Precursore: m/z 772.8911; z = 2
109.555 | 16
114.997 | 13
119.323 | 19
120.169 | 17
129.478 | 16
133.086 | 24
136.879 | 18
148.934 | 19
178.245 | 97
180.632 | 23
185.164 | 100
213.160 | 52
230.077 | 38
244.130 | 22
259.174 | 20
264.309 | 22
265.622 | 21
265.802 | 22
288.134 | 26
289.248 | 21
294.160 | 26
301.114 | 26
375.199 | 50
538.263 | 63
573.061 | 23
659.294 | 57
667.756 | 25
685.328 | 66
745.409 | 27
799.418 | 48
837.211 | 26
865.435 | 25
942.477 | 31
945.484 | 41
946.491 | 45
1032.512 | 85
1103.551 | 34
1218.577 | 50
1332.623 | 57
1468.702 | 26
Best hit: VLNDASFIFYNNK
Estimated confidence: 0.99
Alternative assignments: none
PTMs: none
Chemical formula: C72H105N17O21
Calculated mass: 1543.7671 Da
Matched intensity: 51%
Cleavages seen: 8 of 12
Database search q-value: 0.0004
Order taken from the database: V1-L2, F7-I8, N11-K13
Marked peaks: 185.164 -> a2, 213.160 -> b2, 230.077 -> internal ND, 244.130 -> y2-17, 301.114 -> internal NDA, 375.199 -> y3, 538.263 -> y4, 685.328 -> y5, 945.484 -> y7, 946.491 -> y7 isotope, 1032.512 -> y8, 1103.551 -> y9, 1218.577 -> y10, 1332.623 -> y11

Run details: The digesting enzyme was trypsin.